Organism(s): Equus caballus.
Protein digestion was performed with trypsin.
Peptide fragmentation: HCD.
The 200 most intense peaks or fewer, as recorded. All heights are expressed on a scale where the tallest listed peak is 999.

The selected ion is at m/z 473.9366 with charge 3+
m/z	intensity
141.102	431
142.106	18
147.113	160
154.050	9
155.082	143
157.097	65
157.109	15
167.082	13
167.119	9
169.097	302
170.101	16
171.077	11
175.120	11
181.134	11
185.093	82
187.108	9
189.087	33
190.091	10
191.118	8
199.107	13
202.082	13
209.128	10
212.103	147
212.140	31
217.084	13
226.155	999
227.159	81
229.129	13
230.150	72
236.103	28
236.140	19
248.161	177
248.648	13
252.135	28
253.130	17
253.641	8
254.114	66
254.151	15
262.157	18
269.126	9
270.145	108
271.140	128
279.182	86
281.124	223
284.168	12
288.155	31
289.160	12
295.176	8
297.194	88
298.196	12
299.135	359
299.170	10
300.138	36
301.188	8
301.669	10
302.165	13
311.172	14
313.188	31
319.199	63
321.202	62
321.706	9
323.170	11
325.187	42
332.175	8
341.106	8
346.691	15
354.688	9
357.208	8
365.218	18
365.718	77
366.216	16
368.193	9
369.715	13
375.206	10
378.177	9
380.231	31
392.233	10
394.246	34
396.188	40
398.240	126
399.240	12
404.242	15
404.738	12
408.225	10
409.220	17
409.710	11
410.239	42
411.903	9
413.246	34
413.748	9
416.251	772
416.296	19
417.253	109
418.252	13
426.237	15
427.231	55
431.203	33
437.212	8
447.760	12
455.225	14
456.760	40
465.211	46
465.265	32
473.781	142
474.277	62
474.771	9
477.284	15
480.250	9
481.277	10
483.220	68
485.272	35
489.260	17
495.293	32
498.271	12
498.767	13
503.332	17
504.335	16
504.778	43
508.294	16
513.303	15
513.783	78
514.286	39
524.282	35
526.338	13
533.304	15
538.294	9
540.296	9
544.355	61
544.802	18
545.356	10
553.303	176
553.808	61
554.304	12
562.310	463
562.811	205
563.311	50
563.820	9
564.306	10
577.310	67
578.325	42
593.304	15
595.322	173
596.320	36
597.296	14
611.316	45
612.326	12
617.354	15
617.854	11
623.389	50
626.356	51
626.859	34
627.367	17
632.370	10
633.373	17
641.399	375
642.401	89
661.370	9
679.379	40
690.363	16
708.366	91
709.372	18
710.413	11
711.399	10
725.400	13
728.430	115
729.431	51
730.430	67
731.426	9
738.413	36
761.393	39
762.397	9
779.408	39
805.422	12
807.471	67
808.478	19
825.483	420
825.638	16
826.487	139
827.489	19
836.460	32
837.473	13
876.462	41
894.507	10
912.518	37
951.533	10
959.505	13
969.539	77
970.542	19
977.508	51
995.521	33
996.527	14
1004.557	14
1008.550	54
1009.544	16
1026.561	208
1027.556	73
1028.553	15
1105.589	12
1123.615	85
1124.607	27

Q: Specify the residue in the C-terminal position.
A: Lysine, written K.

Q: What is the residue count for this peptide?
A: Number of residues: 15.

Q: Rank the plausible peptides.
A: APKPGGSPSPKPATK
Confidence: 0.99

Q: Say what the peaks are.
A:
147.113,y1
248.161,y2
319.199,y3
416.251,y4
641.399,y6
321.202,y6++
728.430,y7
825.483,y8
413.246,y8++
912.518,y9
456.760,y9++
969.539,y10
485.272,y10++
1026.561,y11
513.783,y11++
1123.615,y12
562.310,y12++
626.356,y13++
169.097,b2
297.194,b3
394.246,b4
508.294,b6
595.322,b7
346.691,b8++
779.408,b9
876.462,b10
1004.557,b11
230.150,y2-H2O
301.188,y3-H2O
398.240,y4-H2O
526.338,y5-H2O
623.389,y6-H2O
710.413,y7-H2O
711.399,y7-NH3
807.471,y8-H2O
404.242,y8-H2O++
404.738,y8-NH3++
894.507,y9-H2O
447.760,y9-H2O++
951.533,y10-H2O
1008.550,y11-H2O
504.778,y11-H2O++
553.303,y12-H2O++
617.354,y13-H2O++
279.182,b3-H2O
577.310,b7-H2O
761.393,b9-H2O
141.102,a2
155.082,int PG
157.097,int SP-CO
167.082,int SP-H2O
185.093,int SP
202.082,int GGS
212.103,int PGG
226.155,int PK
252.135,int PAT-H2O
270.145,int PAT
295.176,int SPK-H2O
299.135,int PGGS
313.188,int SPK
380.231,int PKPG
396.188,int PGGSP
410.239,int PSPK
483.220,int PGGSPS
495.293,int PKPAT
524.282,int PKPGGS
142.106,a2 13C
170.101,b2 13C
227.159,int PK 13C
298.196,b3 13C
300.138,int PGGS 13C
321.706,y6++ 13C
399.240,y4-H2O 13C
413.748,y8++ 13C
417.253,y4 13C
514.286,y11++ 13C
553.808,y12-H2O++ 13C
554.304,y12-H2O++ 13C2
562.811,y12++ 13C
563.311,y12++ 13C2
596.320,b7 13C
617.854,y13-H2O++ 13C
626.859,y13++ 13C
642.401,y6 13C
729.431,y7 13C
762.397,b9-H2O 13C
808.478,y8-H2O 13C
826.487,y8 13C
827.489,y8 13C2
970.542,y10 13C
1027.556,y11 13C
1028.553,y11 13C2

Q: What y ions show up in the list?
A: y1, y2, y3, y4, y6, y7, y8, y9, y10, y11, y12 and y13.

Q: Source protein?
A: Adenylyl cyclase-associated protein (A0A9L0R5P4), residues 319 to 333 (shared; other genes: 2).

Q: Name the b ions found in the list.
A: b2, b3, b4, b6, b7, b8, b9, b10 and b11.